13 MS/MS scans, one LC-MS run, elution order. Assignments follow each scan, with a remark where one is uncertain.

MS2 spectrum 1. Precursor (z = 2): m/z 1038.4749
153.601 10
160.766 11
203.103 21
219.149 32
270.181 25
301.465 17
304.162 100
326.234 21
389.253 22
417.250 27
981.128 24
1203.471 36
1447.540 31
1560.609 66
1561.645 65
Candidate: FVGLVIDEDN(-nh3)QDDLTDER
Certainty: doubtful
Competing matches: FVGLVIDEDNQ(-nh3)DDLTDER, doubtful
Too few site-determining ions to place the modification firmly.
Peak identities (first sequence):
| m/z | ion |
|---|---|
| 304.162 | b3 |
| 1560.609 | y13 |
| 1203.471 | y10 |
| 219.149 | a2 |
| 1447.540 | y12 |
| 417.250 | b4 |
| 270.181 | int VGL |
| 389.253 | a4 |

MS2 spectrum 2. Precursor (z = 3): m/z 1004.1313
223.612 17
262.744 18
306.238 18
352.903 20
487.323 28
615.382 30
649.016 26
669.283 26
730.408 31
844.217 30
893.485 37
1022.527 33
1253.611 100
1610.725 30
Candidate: ENHMQVLLEGNTDEFGSSEYN(deam)QALGVK
Certainty: leaning
Competing matches: ENHMQVLLEGNTDEFGSSEYNQ(deam)ALGVK, doubtful
Too few site-determining ions to place the modification firmly.
Peak identities (first sequence):
| m/z | ion |
|---|---|
| 1253.611 | y12 |
| 893.485 | y8 |
| 1022.527 | y9 |
| 730.408 | y7 |
| 615.382 | y6 |
| 1610.725 | b14 |
| 487.323 | y5 |

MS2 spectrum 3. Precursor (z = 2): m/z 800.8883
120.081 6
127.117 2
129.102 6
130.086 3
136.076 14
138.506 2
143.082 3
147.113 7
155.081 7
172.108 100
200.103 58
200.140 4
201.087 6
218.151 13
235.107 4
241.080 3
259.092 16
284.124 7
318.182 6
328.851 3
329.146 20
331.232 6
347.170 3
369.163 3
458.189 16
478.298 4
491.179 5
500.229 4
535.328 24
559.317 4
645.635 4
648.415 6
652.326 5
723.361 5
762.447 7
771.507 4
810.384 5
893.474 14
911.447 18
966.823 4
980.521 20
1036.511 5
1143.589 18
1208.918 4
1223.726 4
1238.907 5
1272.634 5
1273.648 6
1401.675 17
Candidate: (cam)-AAEEYSMNLGFLAK
Certainty: leaning
Peak identities:
| m/z | ion |
|---|---|
| 172.108 | a2 |
| 200.103 | b2 |
| 535.328 | y5 |
| 329.146 | b3 |
| 980.521 | y9 |
| 1143.589 | y10 |
| 1401.675 | y12 |
| 259.092 | int EE |
| 458.189 | b4 |
| 136.076 | imm(Y) |
| 893.474 | y8 |
| 218.151 | y2 |
| 147.113 | y1 |
| 762.447 | y7 |
| 331.232 | y3 |
| 129.102 | y1-H2O |
| 201.087 | int AE |
| 1273.648 | y11 13C |
| 318.182 | int LGF |
| 648.415 | y6 |
| 120.081 | imm(F) |
| 1272.634 | y11 |
| 200.140 | y2-H2O |
| 478.298 | y4 |
| 241.080 | int EE-H2O |
| 130.086 | y1-NH3 |

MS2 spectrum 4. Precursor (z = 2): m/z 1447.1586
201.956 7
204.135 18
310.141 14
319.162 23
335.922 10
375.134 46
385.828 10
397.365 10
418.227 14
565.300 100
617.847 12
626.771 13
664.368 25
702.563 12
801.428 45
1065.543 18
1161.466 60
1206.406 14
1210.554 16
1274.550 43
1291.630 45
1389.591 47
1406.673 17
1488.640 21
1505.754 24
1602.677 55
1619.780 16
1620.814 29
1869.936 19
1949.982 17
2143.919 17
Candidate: DMQFNDTTAHIDVNPETYHVFVDGK
Certainty: leaning
Peak identities:
| m/z | ion |
|---|---|
| 565.300 | y5 |
| 1161.466 | b10 |
| 1602.677 | b14 |
| 1389.591 | b12 |
| 375.134 | b3 |
| 801.428 | y7 |
| 1291.630 | y11 |
| 1274.550 | b11 |
| 664.368 | y6 |
| 319.162 | y3 |
| 1488.640 | b13 |
| 1869.936 | y16 |
| 204.135 | y2 |
| 1065.543 | y9 |
| 1619.780 | y14 |
| 418.227 | y4 |

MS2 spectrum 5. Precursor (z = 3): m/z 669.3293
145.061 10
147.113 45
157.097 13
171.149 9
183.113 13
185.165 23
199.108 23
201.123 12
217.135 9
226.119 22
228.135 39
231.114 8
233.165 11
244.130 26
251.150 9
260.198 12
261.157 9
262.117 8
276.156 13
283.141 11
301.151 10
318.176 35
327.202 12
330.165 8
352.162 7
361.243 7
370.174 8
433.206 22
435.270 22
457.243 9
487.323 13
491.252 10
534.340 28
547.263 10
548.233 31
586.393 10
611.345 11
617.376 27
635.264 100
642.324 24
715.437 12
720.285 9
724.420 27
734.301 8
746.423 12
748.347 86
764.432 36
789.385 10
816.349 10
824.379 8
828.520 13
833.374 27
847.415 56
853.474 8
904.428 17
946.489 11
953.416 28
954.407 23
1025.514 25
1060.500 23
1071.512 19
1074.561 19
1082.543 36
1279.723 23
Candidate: LNEN(deam)DFVVGAVVISDDGNK
Certainty: fairly confident
Peak identities:
| m/z | ion |
|---|---|
| 635.264 | y6 |
| 748.347 | y7 |
| 847.415 | y8 |
| 147.113 | y1 |
| 228.135 | b2 |
| 318.176 | y3 |
| 548.233 | y5 |
| 833.374 | b7 |
| 244.130 | y2-NH3 |
| 1060.500 | b10 |
| 433.206 | y4 |
| 1074.561 | y11 |
| 157.097 | int VG |
| 183.113 | int IS-H2O |
| 327.202 | int VVGA |
| 201.123 | int IS |
| 946.489 | y9 |
| 816.349 | b7-NH3 |
| 301.151 | y3-NH3 |
| 261.157 | y2 |
| 734.301 | b6 |

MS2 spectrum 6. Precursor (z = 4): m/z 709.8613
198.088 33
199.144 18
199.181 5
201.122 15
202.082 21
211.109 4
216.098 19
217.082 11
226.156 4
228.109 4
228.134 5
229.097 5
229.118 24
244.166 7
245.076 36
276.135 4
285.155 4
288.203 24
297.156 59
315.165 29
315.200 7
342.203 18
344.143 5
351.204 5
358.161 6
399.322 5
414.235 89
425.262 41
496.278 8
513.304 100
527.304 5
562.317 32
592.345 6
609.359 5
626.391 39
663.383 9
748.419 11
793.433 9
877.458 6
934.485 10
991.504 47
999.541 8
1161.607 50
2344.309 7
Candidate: (carb)-ASIVVIIDEVDSNNYGLGGESVHHLR
Certainty: fairly confident
Peak identities:
| m/z | ion |
|---|---|
| 513.304 | b5 |
| 414.235 | b4 |
| 297.156 | b3-H2O |
| 1161.607 | y11 |
| 991.504 | y9 |
| 425.262 | y3 |
| 626.391 | b6 |
| 245.076 | int DE |
| 562.317 | y4 |
| 315.165 | b3 |
| 288.203 | y2 |
| 229.118 | int ID |
| 202.082 | b2 |
| 199.144 | int VV |
| 342.203 | int IID |
| 201.122 | int SI |
| 217.082 | int ES |
| 748.419 | y6 |
| 934.485 | y8 |
| 877.458 | y7 |
| 358.161 | int IDE |
| 344.143 | int DEV |
| 228.134 | int GLG |
| 285.155 | int GLGG |

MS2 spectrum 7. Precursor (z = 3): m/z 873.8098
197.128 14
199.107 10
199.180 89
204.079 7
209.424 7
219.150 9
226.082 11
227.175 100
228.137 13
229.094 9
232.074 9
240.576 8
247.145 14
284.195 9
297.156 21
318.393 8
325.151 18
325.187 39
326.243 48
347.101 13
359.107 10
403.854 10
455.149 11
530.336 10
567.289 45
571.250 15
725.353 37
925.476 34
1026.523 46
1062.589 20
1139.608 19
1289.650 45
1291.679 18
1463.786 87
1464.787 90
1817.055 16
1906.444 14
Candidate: LIVFLNENNVPVQLTSISAPEH(cam)K
Certainty: doubtful
Competing matches: LIVFLNENNVPVQLTSISAPE(cam)HK, doubtful
Too few site-determining ions to place the modification firmly.
Peak identities (first sequence):
| m/z | ion |
|---|---|
| 227.175 | b2 |
| 1464.787 | y13 13C |
| 199.180 | a2 |
| 1463.786 | y13 |
| 326.243 | b3 |
| 1026.523 | y9 |
| 567.289 | y4 |
| 325.187 | int PVQ |
| 725.353 | y6 |
| 925.476 | y8 |
| 1139.608 | y10 |
| 247.145 | int VF |
| 197.128 | int VP |
| 219.150 | int VF-CO |
| 229.094 | int NN |

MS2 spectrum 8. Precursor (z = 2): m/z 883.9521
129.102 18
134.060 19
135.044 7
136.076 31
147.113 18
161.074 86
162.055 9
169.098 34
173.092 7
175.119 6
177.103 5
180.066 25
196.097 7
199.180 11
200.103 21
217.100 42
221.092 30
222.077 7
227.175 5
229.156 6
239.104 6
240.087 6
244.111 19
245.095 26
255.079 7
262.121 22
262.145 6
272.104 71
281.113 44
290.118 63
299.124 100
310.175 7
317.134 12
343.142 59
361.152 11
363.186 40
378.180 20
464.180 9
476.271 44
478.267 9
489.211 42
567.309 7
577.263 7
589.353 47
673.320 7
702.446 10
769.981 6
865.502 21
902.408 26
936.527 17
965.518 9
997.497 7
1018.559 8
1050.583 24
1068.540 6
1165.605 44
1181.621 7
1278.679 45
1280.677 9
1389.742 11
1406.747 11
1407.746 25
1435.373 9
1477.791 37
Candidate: (cam)-MTAQLDNAYILLTDK
Certainty: leaning
Peak identities:
| m/z | ion |
|---|---|
| 161.074 | a1 |
| 272.104 | b2-H2O |
| 290.118 | b2 |
| 343.142 | b3-H2O |
| 589.353 | y5 |
| 1278.679 | y11 |
| 1165.605 | y10 |
| 476.271 | y4 |
| 489.211 | b4 |
| 363.186 | y3 |
| 1477.791 | y13 |
| 136.076 | imm(Y) |
| 902.408 | b8 |
| 1050.583 | y9 |
| 262.121 | a2 |
| 865.502 | y7 |
| 200.103 | int AQ |
| 147.113 | y1 |
| 129.102 | y1-H2O |
| 936.527 | y8 |
| 1406.747 | y12 |
| 199.180 | int IL-CO |
| 361.152 | b3 |
| 1389.742 | y12-NH3 |
| 702.446 | y6 |
| 464.180 | int DNAY |
| 173.092 | int TA |
| 262.145 | y2 |
| 227.175 | int IL |

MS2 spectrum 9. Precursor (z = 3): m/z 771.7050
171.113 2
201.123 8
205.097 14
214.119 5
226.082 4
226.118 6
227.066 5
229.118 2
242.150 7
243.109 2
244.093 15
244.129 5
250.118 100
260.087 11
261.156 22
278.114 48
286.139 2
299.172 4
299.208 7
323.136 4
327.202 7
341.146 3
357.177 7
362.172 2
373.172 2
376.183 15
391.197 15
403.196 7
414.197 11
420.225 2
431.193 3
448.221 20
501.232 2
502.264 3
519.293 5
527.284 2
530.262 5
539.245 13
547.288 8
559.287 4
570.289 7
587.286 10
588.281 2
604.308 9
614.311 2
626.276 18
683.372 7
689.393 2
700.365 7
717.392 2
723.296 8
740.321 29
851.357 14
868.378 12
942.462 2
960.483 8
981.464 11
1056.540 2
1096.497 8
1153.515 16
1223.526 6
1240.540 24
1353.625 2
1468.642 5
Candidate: (cam)-GYLGVGLQDLSGDLQNSYDNK
Certainty: leaning
Peak identities:
| m/z | ion |
|---|---|
| 250.118 | a2 |
| 278.114 | b2 |
| 740.321 | y6 |
| 1240.540 | y11 |
| 261.156 | y2 |
| 448.221 | b4 |
| 626.276 | y5 |
| 1153.515 | y10 |
| 391.197 | b3 |
| 376.183 | y3 |
| 244.093 | int QD |
| 851.357 | y7-NH3 |
| 539.245 | y4 |
| 868.378 | y7 |
| 260.087 | int SGD |
| 414.197 | int GLQD |
| 981.464 | y8 |
| 604.308 | b6 |
| 960.483 | b9 |
| 201.123 | int LS |
| 1096.497 | y9 |
| 723.296 | y6-NH3 |
| 547.288 | b5 |
| 242.150 | int LQ |
| 357.177 | int LQD |
| 327.202 | int LGVG |
| 1223.526 | y11-NH3 |
| 244.129 | y2-NH3 |
| 519.293 | a5 |
| 1468.642 | y13 |
| 214.119 | int GVG |
| 299.172 | int GLQ |
| 1353.625 | y12 |
| 243.109 | int QN |
| 942.462 | b9-H2O |
| 286.139 | int GDL |
| 373.172 | int DLSG |
| 229.118 | int DL |
| 420.225 | a4 |
| 1056.540 | b10-NH3 |
| 717.392 | b7 |
| 689.393 | a7 |
| 171.113 | int LG |

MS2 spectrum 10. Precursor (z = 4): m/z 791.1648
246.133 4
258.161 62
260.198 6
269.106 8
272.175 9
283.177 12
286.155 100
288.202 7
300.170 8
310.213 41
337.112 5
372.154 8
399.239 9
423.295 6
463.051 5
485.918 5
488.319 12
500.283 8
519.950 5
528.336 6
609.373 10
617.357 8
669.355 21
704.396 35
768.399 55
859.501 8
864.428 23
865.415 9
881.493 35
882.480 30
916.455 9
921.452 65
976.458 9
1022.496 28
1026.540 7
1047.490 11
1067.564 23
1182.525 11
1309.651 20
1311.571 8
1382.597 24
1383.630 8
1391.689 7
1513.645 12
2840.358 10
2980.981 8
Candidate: VWLTPGKGELSINEQSLNQWLGGH(cam)EAIK
Certainty: doubtful
Competing matches: VWLTPGKGELSINEQSLNQWLGGHE(cam)AIK, doubtful
Too few site-determining ions to place the modification firmly.
Peak identities (first sequence):
| m/z | ion |
|---|---|
| 286.155 | b2 |
| 258.161 | a2 |
| 768.399 | y7 |
| 881.493 | y8 |
| 1067.564 | y9 |
| 1309.651 | y11 |
| 283.177 | int PGK |
| 399.239 | b3 |
| 500.283 | b4 |
| 372.154 | int NEQ |
| 260.198 | y2 |

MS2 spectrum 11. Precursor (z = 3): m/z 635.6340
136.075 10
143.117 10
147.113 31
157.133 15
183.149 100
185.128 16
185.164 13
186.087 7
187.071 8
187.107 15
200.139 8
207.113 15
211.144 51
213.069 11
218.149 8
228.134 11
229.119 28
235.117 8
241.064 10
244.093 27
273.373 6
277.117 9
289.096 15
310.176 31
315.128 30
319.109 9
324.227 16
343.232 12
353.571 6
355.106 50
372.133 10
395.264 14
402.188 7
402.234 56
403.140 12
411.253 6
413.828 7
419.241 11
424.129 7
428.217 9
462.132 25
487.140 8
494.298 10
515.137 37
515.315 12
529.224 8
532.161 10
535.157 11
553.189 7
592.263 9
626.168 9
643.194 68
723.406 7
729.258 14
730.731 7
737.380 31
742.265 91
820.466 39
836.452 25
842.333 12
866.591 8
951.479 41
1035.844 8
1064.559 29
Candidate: C(pyrocam)PNC(cam)QVVIDVNEALYK
Certainty: leaning
Peak identities:
| m/z | ion |
|---|---|
| 742.265 | b6 |
| 643.194 | b5 |
| 355.106 | b3 |
| 951.479 | y8 |
| 515.137 | b4 |
| 737.380 | y6 |
| 147.113 | y1 |
| 310.176 | y2 |
| 315.128 | int NEA |
| 1064.559 | y9 |
| 836.452 | y7 |
| 403.140 | int NC(cam)Q |
| 213.069 | a2 |
| 241.064 | b2 |
| 494.298 | y4 |
| 136.075 | imm(Y) |
| 372.133 | int PNC(cam) |
| 626.168 | b5-NH3 |
| 428.217 | int NEAL |
| 487.140 | a4 |

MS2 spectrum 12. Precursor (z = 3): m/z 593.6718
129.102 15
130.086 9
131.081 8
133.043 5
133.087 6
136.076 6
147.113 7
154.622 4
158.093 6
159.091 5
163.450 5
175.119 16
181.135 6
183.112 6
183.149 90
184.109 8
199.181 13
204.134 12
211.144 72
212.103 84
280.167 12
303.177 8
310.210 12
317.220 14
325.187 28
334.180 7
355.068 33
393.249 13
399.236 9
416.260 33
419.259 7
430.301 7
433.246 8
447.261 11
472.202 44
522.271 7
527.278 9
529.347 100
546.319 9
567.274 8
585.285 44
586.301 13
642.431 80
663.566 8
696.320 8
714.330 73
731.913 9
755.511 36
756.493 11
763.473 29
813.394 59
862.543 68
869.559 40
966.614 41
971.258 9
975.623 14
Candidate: (cam)-TPTDLEVPNLLLLQR
Certainty: leaning
Peak identities:
| m/z | ion |
|---|---|
| 529.347 | y4 |
| 212.103 | int PN |
| 642.431 | y5 |
| 714.330 | b6 |
| 813.394 | b7 |
| 472.202 | b4 |
| 585.285 | b5 |
| 966.614 | y8 |
| 869.559 | y7 |
| 755.511 | y6 |
| 416.260 | y3 |
| 325.187 | int PNL |
| 175.119 | y1 |
| 399.236 | y3-NH3 |
| 303.177 | y2 |
| 131.081 | a1 |
| 696.320 | b6-H2O |
| 567.274 | b5-H2O |
| 184.109 | int PN-CO |
| 158.093 | y1-NH3 |

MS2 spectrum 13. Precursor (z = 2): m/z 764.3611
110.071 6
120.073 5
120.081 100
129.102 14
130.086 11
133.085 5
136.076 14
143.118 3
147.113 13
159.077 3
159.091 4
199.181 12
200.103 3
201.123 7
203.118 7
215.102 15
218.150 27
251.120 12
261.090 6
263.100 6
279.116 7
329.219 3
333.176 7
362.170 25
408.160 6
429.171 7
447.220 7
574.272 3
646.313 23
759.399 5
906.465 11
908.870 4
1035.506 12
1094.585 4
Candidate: VDFMEFLAQNN(deam)AK
Certainty: confident
Peak identities:
| m/z | ion |
|---|---|
| 120.081 | imm(F) |
| 218.150 | y2 |
| 362.170 | b3 |
| 646.313 | y6 |
| 215.102 | b2 |
| 129.102 | y1-H2O |
| 147.113 | y1 |
| 251.120 | int FM-CO |
| 1035.506 | y9 |
| 130.086 | y1-NH3 |
| 906.465 | y8 |
| 201.123 | y2-NH3 |
| 429.171 | int AQNN(deam) |
| 447.220 | y4 |
| 279.116 | int FM |
| 333.176 | y3 |
| 261.090 | int ME |
| 408.160 | int FME |
| 263.100 | int DF |
| 759.399 | y7 |
| 200.103 | int AQ |

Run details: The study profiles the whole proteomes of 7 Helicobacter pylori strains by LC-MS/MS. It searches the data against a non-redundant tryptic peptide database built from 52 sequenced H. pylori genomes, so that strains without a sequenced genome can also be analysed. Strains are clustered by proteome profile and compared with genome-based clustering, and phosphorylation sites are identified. Experimental condition: organism: Helicobacter pylori. The peptides result from digestion with trypsin.